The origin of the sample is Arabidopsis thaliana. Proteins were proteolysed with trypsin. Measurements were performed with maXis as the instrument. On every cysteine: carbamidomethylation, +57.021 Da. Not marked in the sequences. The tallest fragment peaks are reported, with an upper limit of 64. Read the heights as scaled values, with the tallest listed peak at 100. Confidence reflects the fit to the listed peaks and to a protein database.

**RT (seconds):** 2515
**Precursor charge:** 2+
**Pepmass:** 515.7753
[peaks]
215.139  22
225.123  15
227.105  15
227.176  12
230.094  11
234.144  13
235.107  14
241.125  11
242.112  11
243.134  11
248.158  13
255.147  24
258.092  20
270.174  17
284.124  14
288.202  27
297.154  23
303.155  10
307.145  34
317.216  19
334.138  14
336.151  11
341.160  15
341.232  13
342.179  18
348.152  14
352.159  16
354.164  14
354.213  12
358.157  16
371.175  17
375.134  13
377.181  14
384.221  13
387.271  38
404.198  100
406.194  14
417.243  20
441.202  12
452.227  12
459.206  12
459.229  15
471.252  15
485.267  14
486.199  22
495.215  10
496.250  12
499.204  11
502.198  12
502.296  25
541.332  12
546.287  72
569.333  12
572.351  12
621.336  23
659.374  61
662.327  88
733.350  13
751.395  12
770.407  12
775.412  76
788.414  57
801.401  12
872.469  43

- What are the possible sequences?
  ELELELER - 0.85; alternatively ELELEIER - 0.15
Leucine and isoleucine cannot be told apart here.

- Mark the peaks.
    417.243 y3
  546.287 y4
  659.374 y5
  788.414 y6
  243.134 b2
  485.267 b4
  770.407 y6-18
  225.123 b2-18
  354.164 b3-18
  215.139 a2
Likely also present: GVPLCDVLR, charge 2, m/z 514.78; its peaks: y2 288.202, y3 387.271, y4 502.296, y5 662.327, y6 775.412, y7 872.469